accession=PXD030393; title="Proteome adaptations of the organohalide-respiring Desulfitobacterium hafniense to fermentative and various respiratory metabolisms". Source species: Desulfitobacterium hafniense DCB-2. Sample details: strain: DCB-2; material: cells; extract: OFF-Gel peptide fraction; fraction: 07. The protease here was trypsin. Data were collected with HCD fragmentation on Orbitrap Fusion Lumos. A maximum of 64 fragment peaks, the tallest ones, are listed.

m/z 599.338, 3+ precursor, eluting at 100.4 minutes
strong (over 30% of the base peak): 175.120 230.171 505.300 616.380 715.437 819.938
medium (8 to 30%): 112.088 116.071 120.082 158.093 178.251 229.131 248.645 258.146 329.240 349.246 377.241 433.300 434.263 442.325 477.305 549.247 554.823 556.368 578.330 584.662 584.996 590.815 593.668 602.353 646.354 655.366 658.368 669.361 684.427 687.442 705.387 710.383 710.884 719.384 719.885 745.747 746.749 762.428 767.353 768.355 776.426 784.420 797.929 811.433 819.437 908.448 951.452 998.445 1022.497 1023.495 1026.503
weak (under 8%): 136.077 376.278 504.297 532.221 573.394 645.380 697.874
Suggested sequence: (+229.16)-FGAPLITNDGVTIAR and a sodium ion in place of a proton (+21.982 Da), position not fixed by the fragments 0.90
From protein: Chaperonin GroEL (groEL, B8FNT7) | Position in protein: 43-57 | Species: Desulfitobacterium hafniense | Neutral mass: 1794.992 Da
Peak labels: y1 = 175.120 | y6 = 616.380 | y12^2 = 646.354 | y14^2 = 710.383 | b1 = 377.241 | b2 = 434.263 | b3 = 505.300 | b4 = 602.353 | b5 = 715.437 | y1-NH3 = 158.093 | y2-NH3 = 229.131 | y9-NH3 = 951.452 | a1 = 349.246 | a3 = 477.305 | a5 = 687.442 | p-NH3^3 = 593.668 | internal GVT = 258.146 | imm. R-NH3 = 112.088 | imm. F = 120.082 | cleaved tag = 230.171